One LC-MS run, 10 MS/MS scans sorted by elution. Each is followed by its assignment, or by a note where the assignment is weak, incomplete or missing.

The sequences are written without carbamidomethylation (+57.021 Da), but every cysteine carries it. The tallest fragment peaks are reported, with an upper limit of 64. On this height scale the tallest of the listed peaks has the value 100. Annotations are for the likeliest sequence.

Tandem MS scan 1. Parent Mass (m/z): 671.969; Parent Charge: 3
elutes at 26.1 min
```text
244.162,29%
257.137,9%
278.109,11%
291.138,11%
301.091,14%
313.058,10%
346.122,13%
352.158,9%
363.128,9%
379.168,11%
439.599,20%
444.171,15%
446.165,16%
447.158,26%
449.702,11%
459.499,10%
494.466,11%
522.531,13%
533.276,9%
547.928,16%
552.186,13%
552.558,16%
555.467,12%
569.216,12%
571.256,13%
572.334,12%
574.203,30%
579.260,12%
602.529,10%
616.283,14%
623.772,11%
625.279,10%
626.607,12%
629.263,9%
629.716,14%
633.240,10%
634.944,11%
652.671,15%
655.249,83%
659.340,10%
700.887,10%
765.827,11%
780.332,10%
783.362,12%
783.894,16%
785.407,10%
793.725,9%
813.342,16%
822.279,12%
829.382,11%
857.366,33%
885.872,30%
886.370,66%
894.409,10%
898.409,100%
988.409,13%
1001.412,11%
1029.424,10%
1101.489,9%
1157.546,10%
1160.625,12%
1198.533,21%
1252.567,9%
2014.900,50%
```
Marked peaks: {"244.162": "y2", "616.283": "y5", "898.409": "y8", "449.702": "y8^2+", "1157.546": "y10", "574.203": "b4", "857.366": "b7", "988.409": "b8", "885.872": "b15^2+", "1252.567": "b11-H2O", "257.137": "a2", "655.249": "internal-PGQCPD"}
Shortlist: {"FHCEPVSMKPGQCPDPK": "90%"}
Elemental formula: C86H132N24O26S3
Share of listed intensity explained: 34%
Order not fixed by the main ion series: F1-E4, P5-S7, P10-Q12, C13-D15, P16-K17

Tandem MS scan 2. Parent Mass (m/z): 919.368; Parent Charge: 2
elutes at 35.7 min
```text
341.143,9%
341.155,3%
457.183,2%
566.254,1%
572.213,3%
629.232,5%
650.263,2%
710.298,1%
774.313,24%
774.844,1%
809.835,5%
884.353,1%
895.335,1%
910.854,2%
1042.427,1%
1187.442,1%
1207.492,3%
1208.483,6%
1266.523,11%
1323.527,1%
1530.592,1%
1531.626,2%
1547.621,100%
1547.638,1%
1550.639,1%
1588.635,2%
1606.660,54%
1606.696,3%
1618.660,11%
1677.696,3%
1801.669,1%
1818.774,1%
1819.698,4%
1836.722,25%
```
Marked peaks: {"629.232": "b7", "884.353": "b10", "1531.626": "b15", "910.854": "precursor-NH3^2+"}
Shortlist: {"GCAPGADPASNMCELCK": "60%"}

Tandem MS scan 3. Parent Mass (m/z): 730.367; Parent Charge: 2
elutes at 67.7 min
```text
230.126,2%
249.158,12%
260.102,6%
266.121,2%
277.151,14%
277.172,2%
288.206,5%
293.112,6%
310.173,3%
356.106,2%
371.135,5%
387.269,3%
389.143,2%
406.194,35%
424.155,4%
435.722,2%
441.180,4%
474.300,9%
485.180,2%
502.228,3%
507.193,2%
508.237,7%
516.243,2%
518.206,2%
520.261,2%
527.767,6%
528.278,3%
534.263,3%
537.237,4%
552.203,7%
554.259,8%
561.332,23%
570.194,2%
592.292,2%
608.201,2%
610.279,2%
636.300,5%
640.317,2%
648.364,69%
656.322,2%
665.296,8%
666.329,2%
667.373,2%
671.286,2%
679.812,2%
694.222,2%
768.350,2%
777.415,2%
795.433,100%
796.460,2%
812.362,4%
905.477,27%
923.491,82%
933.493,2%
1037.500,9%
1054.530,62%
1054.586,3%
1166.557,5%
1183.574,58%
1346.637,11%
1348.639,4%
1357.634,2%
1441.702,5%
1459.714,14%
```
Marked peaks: {"288.206": "y2", "387.269": "y3", "474.300": "y4", "561.332": "y5", "648.364": "y6", "795.433": "y7", "923.491": "y8", "1054.530": "y9", "527.767": "y9^2+", "1183.574": "y10", "592.292": "y10^2+", "1346.637": "y11", "277.151": "b2", "406.194": "b3", "537.237": "b4", "665.296": "b5", "812.362": "b6", "777.415": "y7-H2O", "905.477": "y8-H2O", "1037.500": "y9-NH3", "1166.557": "y10-NH3", "249.158": "a2", "1459.714": "precursor", "293.112": "internal-YE", "424.155": "internal-YEM"}
Shortlist: {"LYEMQFSSSVLR": "99%"}
Elemental formula: C65H102N16O20S
Share of listed intensity explained: 84%
Order not fixed by the main ion series: L11-R12

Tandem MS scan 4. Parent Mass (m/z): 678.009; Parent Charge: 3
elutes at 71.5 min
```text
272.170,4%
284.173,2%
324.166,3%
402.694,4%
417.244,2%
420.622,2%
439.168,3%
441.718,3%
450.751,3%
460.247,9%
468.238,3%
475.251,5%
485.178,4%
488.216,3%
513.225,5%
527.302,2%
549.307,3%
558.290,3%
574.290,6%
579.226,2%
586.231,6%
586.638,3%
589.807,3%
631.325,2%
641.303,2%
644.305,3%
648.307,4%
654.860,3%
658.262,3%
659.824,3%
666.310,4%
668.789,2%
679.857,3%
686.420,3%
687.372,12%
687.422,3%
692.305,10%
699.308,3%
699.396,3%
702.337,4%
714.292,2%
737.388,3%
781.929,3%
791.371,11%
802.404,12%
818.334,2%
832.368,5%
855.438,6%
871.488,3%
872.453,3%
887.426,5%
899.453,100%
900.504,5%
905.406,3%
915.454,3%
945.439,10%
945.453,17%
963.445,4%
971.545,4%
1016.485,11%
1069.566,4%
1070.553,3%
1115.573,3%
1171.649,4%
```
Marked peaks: {"272.170": "y2", "460.247": "y4", "574.290": "y5", "687.372": "y6", "802.404": "y7", "899.453": "y8", "1069.566": "y10", "475.251": "b4", "692.305": "b6", "791.371": "b7", "963.445": "b9", "441.718": "y8-NH3^2+", "945.453": "b9-H2O", "1016.485": "b10-H2O"}
Shortlist: {"IFVDGCVATAVPDINSTPR": "99%"}
Elemental formula: C88H142N24O29S
Share of listed intensity explained: 55%
Order not fixed by the main ion series: I1-D4, G5-C6, A8-T9, A10-V11, S16-T17, P18-R19

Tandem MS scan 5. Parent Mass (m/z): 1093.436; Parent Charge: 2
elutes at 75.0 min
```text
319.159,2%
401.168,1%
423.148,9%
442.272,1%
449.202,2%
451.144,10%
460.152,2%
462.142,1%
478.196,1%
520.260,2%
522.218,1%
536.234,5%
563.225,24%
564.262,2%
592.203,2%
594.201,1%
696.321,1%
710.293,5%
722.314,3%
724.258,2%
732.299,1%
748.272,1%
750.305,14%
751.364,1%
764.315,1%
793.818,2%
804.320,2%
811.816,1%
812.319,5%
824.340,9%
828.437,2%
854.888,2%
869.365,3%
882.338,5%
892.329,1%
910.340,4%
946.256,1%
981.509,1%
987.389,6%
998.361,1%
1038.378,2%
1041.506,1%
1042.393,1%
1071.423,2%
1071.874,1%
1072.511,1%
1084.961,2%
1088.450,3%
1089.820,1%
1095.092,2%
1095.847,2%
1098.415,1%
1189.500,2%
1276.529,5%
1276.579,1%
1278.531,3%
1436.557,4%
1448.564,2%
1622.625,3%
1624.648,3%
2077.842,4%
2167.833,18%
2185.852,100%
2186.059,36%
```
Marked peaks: {"319.159": "y3", "563.225": "y5", "710.293": "y6", "824.340": "y7", "987.389": "y8", "1088.450": "y9", "1189.500": "y10", "1276.529": "y11", "1436.557": "y12", "1622.625": "y13", "811.816": "y13^2+", "451.144": "b4", "750.305": "b6", "910.340": "b7", "1098.415": "b9", "1071.423": "y9-NH3", "732.299": "b6-H2O", "892.329": "b7-H2O", "423.148": "a4", "722.314": "a6", "882.338": "a7", "2185.852": "precursor", "449.202": "internal-DGYL"}
Shortlist: {"DDGYLWCSTTYNFDEDGK": "99%"}
Elemental formula: C95H128N22O36S
Share of listed intensity explained: 63%
Order not fixed by the main ion series: D1-Y4, D14-E15, D16-K18

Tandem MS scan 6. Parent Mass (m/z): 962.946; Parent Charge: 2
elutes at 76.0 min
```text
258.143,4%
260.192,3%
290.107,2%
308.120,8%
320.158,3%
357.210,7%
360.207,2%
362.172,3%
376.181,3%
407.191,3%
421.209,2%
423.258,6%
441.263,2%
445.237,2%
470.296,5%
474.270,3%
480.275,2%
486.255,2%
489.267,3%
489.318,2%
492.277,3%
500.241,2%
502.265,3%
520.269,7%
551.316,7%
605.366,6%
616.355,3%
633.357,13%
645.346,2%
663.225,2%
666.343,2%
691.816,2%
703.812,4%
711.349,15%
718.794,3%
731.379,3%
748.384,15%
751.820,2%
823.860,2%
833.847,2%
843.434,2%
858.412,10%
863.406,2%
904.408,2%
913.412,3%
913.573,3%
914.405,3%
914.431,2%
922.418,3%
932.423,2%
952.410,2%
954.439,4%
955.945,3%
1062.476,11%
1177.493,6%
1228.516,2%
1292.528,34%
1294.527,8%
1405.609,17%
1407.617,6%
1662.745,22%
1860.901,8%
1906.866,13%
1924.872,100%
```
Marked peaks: {"260.192": "y2", "423.258": "y3", "480.275": "y4", "551.316": "y5", "711.349": "y6", "858.412": "y7", "1062.476": "y9", "1177.493": "y10", "1292.528": "y11", "1405.609": "y12", "1662.745": "y15", "913.412": "y16^2+", "320.158": "b3", "407.191": "b4", "520.269": "b5", "633.357": "b6", "748.384": "b7", "863.406": "b8", "1228.516": "y11-CH4SO", "904.408": "y16-H2O^2+", "502.265": "b5-H2O", "492.277": "a5", "605.366": "a6", "954.439": "precursor-NH3^2+", "1924.872": "precursor", "258.143": "internal-GSL", "421.209": "internal-YGSL"}
Shortlist: {"VYGSLLDDGM(ox)FCAGYLK": "99%"}
Elemental formula: C86H129N19O27S2
Share of listed intensity explained: 70%
Order not fixed by the main ion series: G9-M10, L16-K17

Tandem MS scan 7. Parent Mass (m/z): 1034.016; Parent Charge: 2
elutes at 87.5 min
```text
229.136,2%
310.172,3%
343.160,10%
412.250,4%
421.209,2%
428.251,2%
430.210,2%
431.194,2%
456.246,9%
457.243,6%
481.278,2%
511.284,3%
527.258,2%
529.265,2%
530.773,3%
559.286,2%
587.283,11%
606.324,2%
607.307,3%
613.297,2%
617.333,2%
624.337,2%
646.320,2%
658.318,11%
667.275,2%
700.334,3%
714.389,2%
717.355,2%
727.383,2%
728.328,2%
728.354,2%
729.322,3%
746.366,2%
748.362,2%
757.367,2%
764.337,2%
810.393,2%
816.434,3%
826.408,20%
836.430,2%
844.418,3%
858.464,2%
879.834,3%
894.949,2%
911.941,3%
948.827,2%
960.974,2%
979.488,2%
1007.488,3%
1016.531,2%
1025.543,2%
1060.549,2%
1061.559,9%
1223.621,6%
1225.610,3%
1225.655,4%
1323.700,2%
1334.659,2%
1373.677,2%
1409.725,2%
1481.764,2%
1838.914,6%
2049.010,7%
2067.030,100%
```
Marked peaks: {"310.172": "y2", "617.333": "y5", "1060.549": "y9", "530.773": "y9^2+", "1223.621": "y10", "1409.725": "y12", "1838.914": "y16", "343.160": "b3", "456.246": "b4", "587.283": "b5", "658.318": "b6", "844.418": "b8", "1007.488": "b9", "960.974": "b17^2+", "728.328": "b7-NH3", "826.408": "b8-H2O", "428.251": "a4", "559.286": "a5", "979.488": "a9", "2067.030": "precursor", "421.209": "internal-ASVY", "430.210": "internal-NLMA"}
Shortlist: {"DINLMASVYPAFQHLGYK": "99%"}
Elemental formula: C96H143N23O26S
Share of listed intensity explained: 66%
Order not fixed by the main ion series: D1-I2, S7-V8, P10-Q13, H14-G16

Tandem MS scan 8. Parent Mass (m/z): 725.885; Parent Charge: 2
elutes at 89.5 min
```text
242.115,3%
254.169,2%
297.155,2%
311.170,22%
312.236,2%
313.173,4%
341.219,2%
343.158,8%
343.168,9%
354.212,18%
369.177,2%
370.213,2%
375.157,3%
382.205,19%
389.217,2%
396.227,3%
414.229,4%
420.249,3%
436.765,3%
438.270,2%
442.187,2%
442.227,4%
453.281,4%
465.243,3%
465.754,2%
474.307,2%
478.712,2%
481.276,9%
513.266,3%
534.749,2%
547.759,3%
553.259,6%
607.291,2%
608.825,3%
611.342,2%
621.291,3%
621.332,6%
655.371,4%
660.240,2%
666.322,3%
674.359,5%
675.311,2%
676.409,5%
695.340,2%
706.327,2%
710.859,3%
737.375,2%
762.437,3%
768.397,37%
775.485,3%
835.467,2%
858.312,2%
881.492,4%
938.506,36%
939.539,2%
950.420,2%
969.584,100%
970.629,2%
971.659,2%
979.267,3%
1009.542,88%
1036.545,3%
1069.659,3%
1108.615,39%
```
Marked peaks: {"621.332": "y5", "768.397": "y6", "881.492": "y7", "938.506": "y8", "1009.542": "y9", "1108.615": "y10", "611.342": "y11^2+", "343.158": "b3", "442.227": "b4", "513.266": "b5", "553.259": "b6-NH3", "341.219": "internal-LVAG", "389.217": "internal-AGIF"}
Shortlist: {"NDLVAGIFFEGLR": "99%"}
Elemental formula: C67H103N17O19
Share of listed intensity explained: 44%
Order not fixed by the main ion series: N1-D2, F9-R13

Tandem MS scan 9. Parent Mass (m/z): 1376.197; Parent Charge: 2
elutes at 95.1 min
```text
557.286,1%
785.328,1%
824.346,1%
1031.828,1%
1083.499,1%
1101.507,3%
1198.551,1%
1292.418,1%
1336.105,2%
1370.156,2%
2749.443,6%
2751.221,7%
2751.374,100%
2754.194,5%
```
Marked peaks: {"1101.507": "b10", "1198.551": "b11", "1083.499": "b10-H2O", "2751.374": "precursor"}
Shortlist: {"EPDELEAGFIPGATNIPLGDVEQALR": "60%"}

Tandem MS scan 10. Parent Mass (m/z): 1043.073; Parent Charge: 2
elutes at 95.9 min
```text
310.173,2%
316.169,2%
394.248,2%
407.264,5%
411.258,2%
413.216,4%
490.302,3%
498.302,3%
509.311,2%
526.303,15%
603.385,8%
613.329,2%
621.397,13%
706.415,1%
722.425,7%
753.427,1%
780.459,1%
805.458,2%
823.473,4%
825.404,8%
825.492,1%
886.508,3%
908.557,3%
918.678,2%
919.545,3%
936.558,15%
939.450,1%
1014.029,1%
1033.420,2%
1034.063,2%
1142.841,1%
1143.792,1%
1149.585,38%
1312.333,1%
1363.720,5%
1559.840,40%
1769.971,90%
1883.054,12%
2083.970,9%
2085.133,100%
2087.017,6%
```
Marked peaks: {"407.264": "y3", "1559.840": "y14", "1769.971": "y16", "1883.054": "y17", "316.169": "b3", "413.216": "b4", "526.303": "b5", "1034.063": "precursor-H2O^2+", "2085.133": "precursor"}
Shortlist: {"MAIPLPQEGLSNALDKLFK": "90%"}
Elemental formula: C95H157N23O27S
Share of listed intensity explained: 64%
Order not fixed by the main ion series: M1-A2, P6-K16, L17-K19

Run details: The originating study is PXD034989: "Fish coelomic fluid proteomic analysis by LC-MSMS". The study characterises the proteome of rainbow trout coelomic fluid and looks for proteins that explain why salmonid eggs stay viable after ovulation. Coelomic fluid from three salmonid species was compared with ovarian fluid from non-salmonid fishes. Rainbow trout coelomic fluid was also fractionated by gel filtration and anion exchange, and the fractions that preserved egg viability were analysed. The peptides come from proteins digested with trypsin. Data were collected on timsTOF Pro.